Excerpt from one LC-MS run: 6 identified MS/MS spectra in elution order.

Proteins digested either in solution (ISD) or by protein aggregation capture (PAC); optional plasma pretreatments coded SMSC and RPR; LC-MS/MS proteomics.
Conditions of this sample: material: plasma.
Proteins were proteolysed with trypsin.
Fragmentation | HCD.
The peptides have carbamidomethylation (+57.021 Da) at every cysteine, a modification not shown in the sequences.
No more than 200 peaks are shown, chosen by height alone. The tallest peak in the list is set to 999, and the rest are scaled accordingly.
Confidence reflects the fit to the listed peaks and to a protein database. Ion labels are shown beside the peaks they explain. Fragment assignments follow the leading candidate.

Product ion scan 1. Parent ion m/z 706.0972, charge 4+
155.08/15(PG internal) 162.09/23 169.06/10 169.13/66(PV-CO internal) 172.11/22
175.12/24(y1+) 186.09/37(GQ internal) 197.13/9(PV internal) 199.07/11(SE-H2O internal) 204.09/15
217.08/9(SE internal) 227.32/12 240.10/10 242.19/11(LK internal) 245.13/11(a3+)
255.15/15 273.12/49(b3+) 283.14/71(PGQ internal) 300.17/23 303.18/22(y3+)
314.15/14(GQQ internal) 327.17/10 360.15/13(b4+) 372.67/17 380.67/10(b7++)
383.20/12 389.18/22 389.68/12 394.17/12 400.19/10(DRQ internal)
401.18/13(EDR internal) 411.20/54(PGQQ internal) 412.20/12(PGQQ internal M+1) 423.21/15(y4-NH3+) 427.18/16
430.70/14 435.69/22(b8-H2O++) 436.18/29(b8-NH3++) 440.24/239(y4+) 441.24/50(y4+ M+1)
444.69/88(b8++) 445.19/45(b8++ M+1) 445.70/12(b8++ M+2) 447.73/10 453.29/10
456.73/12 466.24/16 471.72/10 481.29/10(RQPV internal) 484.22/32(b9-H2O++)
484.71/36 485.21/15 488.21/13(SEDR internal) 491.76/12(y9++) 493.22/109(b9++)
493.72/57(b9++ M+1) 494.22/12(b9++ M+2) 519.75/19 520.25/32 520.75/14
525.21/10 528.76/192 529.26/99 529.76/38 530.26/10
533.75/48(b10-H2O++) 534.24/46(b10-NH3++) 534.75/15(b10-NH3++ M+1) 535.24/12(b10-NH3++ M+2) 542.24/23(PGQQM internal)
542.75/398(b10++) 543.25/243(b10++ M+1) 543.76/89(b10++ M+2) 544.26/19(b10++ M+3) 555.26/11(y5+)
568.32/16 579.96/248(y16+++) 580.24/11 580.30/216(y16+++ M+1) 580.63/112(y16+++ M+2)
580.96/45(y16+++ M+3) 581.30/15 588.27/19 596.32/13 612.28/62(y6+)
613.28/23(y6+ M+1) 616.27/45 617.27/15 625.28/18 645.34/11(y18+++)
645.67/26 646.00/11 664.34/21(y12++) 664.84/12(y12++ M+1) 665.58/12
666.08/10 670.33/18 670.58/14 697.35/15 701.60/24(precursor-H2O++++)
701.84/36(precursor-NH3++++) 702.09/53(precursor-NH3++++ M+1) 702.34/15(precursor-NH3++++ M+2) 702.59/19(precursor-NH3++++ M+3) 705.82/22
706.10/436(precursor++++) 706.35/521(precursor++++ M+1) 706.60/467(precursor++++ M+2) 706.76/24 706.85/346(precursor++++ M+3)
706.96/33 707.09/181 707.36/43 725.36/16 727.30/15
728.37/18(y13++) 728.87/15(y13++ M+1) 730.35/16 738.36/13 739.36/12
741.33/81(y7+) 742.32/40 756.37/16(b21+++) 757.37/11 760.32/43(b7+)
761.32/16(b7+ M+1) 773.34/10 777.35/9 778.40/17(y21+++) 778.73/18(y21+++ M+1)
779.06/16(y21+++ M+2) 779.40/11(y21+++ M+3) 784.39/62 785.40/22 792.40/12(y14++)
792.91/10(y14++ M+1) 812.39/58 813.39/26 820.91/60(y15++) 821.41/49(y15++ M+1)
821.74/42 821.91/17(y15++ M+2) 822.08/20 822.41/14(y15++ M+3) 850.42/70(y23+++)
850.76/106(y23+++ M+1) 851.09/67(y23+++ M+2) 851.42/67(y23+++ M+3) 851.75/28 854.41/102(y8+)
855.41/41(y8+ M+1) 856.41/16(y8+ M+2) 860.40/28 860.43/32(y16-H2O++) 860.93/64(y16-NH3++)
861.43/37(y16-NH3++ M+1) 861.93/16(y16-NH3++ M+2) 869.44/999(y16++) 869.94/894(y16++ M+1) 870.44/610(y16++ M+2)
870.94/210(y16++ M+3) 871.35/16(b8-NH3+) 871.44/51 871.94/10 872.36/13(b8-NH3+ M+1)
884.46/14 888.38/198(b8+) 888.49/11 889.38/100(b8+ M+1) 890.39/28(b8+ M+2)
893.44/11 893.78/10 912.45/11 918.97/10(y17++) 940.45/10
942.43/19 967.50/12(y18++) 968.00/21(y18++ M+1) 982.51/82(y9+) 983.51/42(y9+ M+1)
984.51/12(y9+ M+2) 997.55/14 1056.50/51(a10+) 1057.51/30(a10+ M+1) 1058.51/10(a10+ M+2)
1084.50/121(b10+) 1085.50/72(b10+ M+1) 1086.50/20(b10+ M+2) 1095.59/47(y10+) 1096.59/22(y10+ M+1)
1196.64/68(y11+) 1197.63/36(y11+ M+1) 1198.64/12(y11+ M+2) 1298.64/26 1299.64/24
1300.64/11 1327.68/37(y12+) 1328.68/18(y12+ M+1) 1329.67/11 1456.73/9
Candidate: SGQSEDRQPVPGQQMTLKIEGDHGAR, very strong
PTMs: none
Bonds covered: 21 of 25

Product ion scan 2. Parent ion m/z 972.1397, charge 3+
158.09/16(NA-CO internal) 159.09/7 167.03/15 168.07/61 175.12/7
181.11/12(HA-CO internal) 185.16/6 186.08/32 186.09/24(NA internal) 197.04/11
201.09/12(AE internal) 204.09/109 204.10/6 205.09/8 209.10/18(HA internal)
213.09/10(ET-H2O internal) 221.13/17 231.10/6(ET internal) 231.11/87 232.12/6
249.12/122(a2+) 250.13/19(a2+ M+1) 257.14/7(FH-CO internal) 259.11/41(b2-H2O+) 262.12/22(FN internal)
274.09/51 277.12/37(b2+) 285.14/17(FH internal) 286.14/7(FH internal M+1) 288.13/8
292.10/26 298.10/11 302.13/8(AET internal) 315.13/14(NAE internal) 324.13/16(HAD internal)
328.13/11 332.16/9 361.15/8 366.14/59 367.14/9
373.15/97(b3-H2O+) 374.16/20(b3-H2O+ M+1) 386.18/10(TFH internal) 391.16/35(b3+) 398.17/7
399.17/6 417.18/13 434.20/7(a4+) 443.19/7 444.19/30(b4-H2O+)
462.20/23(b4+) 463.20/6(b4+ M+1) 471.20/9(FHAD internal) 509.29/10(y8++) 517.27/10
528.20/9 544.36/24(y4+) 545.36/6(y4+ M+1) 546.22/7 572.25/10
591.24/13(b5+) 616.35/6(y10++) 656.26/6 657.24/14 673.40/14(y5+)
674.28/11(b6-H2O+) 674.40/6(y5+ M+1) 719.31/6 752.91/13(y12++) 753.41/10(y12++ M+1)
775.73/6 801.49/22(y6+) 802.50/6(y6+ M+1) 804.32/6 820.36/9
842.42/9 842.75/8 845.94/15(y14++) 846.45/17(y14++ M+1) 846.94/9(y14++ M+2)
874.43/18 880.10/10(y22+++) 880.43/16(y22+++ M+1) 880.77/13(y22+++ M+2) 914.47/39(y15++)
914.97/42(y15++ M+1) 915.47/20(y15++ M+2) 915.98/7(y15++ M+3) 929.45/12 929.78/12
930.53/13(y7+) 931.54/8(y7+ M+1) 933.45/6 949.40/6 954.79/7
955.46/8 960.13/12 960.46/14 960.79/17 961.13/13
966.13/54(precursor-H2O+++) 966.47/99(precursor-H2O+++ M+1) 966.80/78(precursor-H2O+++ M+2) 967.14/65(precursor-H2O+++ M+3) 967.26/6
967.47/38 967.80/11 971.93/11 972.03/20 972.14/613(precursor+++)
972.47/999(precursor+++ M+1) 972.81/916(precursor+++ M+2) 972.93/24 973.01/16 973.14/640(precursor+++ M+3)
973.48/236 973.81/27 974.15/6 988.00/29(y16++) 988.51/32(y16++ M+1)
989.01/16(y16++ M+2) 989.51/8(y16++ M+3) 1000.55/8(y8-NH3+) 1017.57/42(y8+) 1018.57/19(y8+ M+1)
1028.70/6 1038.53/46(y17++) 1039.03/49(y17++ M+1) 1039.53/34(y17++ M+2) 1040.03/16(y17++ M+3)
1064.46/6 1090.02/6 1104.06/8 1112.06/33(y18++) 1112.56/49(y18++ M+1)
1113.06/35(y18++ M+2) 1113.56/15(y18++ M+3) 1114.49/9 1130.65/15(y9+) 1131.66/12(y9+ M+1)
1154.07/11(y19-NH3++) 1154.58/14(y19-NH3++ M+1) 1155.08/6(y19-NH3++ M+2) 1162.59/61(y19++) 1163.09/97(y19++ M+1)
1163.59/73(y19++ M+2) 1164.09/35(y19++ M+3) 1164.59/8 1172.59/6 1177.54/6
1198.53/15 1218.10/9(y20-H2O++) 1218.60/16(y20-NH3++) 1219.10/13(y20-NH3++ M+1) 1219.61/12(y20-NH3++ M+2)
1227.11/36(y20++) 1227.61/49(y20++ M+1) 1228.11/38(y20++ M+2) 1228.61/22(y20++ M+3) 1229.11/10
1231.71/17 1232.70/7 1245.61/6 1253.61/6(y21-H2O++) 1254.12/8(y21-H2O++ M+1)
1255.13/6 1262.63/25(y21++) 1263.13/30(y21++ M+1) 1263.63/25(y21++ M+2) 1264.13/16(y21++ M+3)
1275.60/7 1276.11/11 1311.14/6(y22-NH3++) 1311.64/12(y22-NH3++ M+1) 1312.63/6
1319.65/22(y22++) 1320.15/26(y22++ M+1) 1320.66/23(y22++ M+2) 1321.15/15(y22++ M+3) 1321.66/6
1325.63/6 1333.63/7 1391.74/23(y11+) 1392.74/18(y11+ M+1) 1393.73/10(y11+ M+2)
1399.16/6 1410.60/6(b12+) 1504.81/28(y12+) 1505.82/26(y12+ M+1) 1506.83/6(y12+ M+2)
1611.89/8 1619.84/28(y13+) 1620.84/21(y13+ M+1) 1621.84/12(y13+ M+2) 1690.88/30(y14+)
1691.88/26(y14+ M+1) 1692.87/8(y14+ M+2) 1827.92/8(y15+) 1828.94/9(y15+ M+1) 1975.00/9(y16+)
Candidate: EFNAETFTFHADICTLSEKERQIK, very strong
PTMs: only the fixed ones
Bonds covered: 19 of 23

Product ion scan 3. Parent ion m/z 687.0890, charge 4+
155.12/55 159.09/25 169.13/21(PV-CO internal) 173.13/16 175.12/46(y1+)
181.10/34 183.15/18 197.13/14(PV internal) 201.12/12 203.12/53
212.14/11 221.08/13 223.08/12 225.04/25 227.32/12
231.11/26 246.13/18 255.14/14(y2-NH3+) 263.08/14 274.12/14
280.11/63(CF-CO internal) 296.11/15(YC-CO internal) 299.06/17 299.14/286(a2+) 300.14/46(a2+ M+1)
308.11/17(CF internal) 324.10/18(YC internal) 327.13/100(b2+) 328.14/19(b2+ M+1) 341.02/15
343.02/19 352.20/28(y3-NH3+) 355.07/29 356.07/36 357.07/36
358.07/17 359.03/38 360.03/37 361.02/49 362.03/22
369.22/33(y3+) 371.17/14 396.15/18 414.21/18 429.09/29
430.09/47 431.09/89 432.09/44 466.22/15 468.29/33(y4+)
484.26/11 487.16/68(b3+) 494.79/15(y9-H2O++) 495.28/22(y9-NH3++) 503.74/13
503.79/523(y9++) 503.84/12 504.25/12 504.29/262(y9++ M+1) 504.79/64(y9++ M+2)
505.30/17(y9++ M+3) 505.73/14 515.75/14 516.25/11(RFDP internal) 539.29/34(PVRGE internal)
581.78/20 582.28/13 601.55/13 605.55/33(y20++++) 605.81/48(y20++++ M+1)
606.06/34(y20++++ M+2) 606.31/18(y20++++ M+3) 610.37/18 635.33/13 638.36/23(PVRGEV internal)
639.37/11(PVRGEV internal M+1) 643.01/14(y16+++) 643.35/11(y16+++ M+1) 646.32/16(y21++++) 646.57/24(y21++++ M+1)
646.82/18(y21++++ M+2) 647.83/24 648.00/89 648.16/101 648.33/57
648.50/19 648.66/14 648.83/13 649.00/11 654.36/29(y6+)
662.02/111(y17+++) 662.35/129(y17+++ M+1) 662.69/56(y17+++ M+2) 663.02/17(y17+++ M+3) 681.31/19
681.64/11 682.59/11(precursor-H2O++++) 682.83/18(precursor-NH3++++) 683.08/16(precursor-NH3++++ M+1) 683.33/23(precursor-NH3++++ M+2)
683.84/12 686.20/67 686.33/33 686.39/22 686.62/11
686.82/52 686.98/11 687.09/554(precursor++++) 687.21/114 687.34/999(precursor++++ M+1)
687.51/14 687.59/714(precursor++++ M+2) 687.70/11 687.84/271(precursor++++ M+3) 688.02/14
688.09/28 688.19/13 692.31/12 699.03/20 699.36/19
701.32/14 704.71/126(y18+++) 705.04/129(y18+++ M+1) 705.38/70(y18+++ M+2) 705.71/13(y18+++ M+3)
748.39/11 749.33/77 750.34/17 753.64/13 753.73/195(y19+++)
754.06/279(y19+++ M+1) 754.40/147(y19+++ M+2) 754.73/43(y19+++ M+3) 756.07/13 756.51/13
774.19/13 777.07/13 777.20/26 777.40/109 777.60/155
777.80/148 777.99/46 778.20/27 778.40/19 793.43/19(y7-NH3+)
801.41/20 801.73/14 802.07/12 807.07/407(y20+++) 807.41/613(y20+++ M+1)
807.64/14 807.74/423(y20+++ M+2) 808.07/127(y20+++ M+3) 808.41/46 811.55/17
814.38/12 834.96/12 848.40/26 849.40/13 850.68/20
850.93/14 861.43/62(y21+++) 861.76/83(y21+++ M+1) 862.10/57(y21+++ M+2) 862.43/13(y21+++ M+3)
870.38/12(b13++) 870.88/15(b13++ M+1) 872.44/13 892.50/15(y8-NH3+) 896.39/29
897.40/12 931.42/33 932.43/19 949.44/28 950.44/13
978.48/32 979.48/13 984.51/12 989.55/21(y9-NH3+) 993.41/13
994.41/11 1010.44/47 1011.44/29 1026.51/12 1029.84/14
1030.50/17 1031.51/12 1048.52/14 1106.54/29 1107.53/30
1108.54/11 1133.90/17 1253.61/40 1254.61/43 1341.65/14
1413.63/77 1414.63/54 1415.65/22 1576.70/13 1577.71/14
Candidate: YYCFQGNQFLRFDPVRGEVPPR, very strong
PTMs: only the fixed ones
Bonds covered: 11 of 21

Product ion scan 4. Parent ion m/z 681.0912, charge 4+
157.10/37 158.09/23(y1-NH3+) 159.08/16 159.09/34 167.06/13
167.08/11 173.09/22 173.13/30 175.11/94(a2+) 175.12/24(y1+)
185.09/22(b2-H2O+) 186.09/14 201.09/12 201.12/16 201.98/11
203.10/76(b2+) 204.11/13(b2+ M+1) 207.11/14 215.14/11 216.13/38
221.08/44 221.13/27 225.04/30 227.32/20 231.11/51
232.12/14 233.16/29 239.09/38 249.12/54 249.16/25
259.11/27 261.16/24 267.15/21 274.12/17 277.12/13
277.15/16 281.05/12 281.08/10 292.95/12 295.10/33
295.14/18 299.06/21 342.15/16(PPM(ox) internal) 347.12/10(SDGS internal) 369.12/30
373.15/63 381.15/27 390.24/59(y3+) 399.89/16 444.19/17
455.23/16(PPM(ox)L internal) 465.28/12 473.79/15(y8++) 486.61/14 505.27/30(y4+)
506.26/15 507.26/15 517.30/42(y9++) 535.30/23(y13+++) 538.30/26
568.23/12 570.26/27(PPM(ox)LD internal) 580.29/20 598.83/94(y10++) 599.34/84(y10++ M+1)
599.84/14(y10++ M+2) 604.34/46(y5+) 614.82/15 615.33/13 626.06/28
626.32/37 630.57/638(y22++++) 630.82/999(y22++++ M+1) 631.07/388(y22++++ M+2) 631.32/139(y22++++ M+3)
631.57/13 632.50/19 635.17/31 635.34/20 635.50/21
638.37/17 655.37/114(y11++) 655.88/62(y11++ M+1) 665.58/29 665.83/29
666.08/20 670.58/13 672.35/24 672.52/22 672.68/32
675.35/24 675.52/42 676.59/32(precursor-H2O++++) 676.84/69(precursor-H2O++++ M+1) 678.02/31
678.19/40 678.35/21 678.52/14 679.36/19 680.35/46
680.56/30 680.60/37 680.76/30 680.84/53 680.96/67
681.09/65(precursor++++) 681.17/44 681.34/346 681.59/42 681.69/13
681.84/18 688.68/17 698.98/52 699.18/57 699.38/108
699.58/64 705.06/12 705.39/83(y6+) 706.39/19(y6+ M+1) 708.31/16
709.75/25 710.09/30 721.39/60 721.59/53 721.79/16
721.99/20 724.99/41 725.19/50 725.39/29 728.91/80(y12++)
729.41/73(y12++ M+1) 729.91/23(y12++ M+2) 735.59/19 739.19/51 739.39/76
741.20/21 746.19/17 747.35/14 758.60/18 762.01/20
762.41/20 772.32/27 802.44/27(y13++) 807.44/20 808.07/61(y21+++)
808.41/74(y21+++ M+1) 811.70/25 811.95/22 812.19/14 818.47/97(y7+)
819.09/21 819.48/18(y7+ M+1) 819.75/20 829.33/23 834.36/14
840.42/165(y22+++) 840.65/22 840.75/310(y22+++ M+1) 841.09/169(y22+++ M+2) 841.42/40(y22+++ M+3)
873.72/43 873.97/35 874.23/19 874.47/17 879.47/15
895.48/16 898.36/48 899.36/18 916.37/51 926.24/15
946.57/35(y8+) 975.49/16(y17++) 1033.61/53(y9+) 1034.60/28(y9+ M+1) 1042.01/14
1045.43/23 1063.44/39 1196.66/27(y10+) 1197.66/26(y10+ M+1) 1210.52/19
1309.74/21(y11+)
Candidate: TTPPM(ox)LDSDGSFFLYSKLTVDKSR, very strong
PTMs: oxidation on M5
Bonds covered: 15 of 23

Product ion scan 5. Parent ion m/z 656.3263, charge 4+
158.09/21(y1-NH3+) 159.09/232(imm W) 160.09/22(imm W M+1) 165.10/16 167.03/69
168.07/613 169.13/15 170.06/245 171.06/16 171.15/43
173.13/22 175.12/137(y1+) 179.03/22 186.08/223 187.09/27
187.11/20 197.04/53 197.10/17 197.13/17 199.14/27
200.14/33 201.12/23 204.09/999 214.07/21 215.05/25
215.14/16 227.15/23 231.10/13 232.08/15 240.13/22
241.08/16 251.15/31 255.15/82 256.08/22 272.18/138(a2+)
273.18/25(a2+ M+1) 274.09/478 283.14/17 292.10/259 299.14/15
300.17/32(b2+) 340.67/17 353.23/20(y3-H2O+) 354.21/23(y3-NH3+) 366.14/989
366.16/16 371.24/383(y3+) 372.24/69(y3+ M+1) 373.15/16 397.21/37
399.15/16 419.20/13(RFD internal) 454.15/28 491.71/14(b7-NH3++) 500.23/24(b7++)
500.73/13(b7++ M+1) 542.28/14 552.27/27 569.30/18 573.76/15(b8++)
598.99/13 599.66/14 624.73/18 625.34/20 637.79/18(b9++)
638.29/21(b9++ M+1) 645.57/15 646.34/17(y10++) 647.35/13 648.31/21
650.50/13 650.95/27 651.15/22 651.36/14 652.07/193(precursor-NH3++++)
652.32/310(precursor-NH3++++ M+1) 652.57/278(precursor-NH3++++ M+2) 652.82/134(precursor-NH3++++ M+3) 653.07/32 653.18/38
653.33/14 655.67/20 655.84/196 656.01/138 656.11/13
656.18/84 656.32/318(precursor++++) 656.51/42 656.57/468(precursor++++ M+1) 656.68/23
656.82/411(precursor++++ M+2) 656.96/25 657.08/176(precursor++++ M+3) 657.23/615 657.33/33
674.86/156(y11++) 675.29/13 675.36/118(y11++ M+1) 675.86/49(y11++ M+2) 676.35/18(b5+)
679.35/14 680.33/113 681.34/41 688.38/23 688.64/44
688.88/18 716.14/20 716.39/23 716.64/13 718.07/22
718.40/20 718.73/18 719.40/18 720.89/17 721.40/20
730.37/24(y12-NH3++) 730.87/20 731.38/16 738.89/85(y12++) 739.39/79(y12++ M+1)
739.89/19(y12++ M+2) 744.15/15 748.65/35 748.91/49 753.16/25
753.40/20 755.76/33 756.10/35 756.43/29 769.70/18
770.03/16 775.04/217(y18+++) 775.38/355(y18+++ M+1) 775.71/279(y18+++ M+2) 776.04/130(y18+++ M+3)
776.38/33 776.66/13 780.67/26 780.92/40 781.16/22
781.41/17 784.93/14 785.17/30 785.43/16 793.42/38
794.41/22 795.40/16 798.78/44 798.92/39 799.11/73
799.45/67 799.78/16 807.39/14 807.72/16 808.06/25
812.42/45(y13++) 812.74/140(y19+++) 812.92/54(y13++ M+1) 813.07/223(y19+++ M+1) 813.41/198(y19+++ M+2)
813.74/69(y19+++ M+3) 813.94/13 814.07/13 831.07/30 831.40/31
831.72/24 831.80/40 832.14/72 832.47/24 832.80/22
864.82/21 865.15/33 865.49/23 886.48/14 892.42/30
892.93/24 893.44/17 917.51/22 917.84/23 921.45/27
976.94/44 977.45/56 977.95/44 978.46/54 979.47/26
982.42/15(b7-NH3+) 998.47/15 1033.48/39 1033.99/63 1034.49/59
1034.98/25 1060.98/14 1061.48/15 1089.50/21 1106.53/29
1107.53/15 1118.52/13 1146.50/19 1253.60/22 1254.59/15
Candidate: WLGRYYCFQGNQFLRFDPVR, strong
PTMs: only the fixed ones
Bonds covered: 9 of 19

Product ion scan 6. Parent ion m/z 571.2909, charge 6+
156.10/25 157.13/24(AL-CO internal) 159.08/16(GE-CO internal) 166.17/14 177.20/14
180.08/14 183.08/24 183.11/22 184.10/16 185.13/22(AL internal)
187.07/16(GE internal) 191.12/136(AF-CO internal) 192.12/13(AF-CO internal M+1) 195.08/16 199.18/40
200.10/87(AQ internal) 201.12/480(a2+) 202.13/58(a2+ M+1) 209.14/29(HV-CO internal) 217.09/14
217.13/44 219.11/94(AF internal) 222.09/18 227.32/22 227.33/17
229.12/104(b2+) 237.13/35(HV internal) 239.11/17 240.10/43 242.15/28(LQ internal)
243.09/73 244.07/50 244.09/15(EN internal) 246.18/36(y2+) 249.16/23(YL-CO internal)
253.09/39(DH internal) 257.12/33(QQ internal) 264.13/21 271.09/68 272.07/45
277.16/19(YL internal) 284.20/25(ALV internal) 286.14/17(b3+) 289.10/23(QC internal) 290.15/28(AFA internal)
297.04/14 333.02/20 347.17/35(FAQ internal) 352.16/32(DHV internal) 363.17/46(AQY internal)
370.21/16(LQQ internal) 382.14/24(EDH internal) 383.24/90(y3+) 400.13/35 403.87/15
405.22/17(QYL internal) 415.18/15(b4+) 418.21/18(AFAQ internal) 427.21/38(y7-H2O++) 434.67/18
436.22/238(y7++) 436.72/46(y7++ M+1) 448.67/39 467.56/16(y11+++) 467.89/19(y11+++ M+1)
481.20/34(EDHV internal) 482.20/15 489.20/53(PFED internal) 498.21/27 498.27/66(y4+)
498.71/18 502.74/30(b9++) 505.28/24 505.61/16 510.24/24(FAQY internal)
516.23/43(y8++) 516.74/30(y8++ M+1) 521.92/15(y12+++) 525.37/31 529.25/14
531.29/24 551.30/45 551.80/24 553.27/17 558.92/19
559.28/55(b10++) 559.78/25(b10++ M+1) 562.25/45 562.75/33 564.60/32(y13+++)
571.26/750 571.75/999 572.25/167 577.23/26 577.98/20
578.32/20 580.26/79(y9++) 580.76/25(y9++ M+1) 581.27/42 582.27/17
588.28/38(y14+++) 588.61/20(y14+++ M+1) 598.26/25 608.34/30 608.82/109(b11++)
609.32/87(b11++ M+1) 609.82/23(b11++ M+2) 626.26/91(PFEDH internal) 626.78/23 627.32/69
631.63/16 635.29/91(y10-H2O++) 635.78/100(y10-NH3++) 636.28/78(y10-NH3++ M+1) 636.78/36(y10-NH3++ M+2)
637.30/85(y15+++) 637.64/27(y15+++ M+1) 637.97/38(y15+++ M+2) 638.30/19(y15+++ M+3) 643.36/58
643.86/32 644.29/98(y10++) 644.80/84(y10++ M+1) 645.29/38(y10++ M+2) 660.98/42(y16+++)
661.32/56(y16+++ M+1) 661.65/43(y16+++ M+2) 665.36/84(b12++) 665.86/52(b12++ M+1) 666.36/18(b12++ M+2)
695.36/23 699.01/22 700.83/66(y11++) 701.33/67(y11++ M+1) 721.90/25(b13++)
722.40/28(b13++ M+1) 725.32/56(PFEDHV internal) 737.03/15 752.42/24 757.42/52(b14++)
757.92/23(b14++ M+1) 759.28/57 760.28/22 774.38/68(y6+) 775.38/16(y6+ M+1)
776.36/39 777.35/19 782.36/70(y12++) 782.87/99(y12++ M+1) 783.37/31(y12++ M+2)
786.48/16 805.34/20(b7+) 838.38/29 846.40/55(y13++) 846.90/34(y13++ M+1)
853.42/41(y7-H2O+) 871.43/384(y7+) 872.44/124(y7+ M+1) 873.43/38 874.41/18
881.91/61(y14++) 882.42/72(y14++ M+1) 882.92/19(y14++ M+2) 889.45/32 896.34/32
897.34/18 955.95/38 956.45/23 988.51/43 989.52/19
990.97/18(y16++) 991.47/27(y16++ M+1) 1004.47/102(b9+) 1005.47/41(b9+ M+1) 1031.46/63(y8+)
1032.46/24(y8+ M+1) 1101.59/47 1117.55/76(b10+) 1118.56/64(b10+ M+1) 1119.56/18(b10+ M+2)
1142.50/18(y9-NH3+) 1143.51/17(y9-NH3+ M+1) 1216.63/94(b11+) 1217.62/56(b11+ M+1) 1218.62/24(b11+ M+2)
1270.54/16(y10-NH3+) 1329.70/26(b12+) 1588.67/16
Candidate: DLGEENFKALVLIAFAQYLQQCPFEDHVK, very strong
PTMs: only the fixed ones
Bonds covered: 22 of 28